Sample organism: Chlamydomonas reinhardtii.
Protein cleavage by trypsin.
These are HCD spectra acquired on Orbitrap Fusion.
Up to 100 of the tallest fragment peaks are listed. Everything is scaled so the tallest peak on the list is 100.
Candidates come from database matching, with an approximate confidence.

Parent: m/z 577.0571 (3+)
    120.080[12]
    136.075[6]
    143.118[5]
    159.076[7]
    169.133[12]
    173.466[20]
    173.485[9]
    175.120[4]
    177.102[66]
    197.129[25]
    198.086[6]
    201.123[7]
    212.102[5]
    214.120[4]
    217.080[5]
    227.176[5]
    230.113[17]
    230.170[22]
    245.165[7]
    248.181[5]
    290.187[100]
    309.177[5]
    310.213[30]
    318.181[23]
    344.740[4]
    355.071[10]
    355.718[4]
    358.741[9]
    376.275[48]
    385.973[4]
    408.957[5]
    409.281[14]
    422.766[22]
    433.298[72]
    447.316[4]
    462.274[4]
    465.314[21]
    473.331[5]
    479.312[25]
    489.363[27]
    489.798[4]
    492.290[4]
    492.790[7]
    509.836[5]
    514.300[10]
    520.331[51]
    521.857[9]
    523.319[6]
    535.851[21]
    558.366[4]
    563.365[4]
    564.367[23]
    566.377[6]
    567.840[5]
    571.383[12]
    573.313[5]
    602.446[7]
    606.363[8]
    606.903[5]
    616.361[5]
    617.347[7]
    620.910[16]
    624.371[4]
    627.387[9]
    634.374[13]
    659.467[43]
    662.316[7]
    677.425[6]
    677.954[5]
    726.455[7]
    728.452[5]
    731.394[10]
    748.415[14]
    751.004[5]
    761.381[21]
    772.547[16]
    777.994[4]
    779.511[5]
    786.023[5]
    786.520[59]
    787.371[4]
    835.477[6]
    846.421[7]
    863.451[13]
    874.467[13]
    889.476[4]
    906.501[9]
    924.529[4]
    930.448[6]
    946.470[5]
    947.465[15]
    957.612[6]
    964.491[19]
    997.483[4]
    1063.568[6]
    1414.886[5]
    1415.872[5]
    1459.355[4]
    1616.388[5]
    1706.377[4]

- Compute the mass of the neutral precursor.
  It is 1728.149 Da, since (m/z − 1.00728) × 3 gives that value.

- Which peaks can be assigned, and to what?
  {"intact tag": 230.170, "b2++": 358.741, "y1+": 376.275, "b3++": 422.766, "b4++": 479.312, "y2+": 489.363, "b5++": 535.851, "y8-NH3++": 563.365, "b6++": 564.367, "p-NH3+++": 571.383, "y3+": 602.446, "b7++": 620.910, "y4+": 659.467, "y5+": 772.547, "b4+": 957.612}

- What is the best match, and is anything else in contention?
  (tmt)-K(tmt)EQLLGLLK(tmt) 0.99